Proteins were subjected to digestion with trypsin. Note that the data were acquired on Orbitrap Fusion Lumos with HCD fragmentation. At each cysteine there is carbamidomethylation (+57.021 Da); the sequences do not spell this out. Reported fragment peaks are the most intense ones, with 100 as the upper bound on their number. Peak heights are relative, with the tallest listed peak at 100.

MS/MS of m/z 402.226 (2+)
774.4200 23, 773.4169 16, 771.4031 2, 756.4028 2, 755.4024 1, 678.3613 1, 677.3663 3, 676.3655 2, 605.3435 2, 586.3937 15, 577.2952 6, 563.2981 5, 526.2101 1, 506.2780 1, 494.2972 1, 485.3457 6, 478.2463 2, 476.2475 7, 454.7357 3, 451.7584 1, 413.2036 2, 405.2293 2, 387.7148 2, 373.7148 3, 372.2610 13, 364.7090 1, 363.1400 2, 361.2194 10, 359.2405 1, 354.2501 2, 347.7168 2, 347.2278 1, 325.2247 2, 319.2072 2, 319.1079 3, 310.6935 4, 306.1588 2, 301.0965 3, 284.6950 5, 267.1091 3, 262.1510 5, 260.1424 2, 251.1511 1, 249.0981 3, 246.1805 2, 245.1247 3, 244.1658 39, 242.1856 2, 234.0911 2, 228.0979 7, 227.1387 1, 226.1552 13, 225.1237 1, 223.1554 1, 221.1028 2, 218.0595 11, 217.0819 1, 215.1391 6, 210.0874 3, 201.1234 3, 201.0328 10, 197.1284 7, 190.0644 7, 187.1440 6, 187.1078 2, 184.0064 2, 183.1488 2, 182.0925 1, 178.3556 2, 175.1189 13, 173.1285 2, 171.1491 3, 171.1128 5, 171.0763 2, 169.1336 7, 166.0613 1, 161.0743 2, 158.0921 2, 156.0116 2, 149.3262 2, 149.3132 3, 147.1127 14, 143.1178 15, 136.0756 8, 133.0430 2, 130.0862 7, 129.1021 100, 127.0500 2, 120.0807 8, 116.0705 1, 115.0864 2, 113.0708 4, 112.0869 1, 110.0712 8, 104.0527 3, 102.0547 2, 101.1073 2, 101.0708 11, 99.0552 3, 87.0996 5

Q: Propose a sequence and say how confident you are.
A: GCTIKPK (prob. 99%)

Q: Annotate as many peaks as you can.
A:
y1 147.1127
y2 244.1658
y3 372.2610
y4 485.3457
y5 586.3937
y6++ 373.7148
b2 218.0595
b3 319.1079
y1-H2O 129.1021
y1-NH3 130.0862
y2-H2O 226.1552
y2-NH3 227.1387
y3-H2O 354.2501
y5-H2O++ 284.6950
y6-H2O++ 364.7090
b3-H2O 301.0965
a2 190.0644
imm. K 101.1073
imm. C(cam) 133.0430